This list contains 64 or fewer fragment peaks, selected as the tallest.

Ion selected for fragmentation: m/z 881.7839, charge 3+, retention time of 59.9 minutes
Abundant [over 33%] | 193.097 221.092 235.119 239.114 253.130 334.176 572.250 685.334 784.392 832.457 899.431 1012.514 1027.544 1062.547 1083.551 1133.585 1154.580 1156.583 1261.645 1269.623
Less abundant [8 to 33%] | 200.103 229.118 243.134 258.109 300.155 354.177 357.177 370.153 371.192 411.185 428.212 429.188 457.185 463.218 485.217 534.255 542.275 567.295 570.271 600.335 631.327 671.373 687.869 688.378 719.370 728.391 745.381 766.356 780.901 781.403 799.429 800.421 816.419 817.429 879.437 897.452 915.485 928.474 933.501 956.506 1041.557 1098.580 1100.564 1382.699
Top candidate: GYIEAGKLTEAQLDAALDVLSMTHP 99%
Formula: C116H187N29O39S | Calculated mass: 2642.3262 Da | Backbone bonds with an ion: 20 of 24 | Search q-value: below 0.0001 | Source protein: Fumarate hydratase class II (fumC, Q0RCP9) | Protein positions: 456-480 | Organism: Frankia alni | Observed mass: 2642.330 Da
Fragment assignments: 253.130 y2+; 354.177 y3+; 485.217 y4+; 572.250 y5+; 685.334 y6+; 899.431 y8+; 1012.514 y9+; 1083.551 y10+; 542.275 y10++; 1154.580 y11+; 1269.623 y12+; 1382.699 y13+; 221.092 b2+; 334.176 b3+; 463.218 b4+; 534.255 b5+; 719.370 b7+; 832.457 b8+; 933.501 b9+; 1062.547 b10+; 1133.585 b11+; 567.295 b11++; 1261.645 b12+; 631.327 b12++; 687.869 b13++; 745.381 b14++; 780.901 b15++; 816.419 b16++; 235.119 y2-H2O+; 915.485 b9-H2O+; 1027.544 b20-H2O++; 193.097 a2+; 200.103 int. AQ; 229.118 int. LD; 239.114 int. TH; 243.134 int. IE; 258.109 int. EAG; 300.155 int. LDA; 357.177 int. QLD; 370.153 int. MTH; 371.192 int. IEAG; 428.212 int. AQLD; 457.185 int. SMTH; 781.403 b15++ iso1

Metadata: In terms of species, the sample is from Frankia alni ACN14a. Experimental condition: strain: ACN14a. Proteins were proteolysed with trypsin. Acquisition instrument: Q Exactive.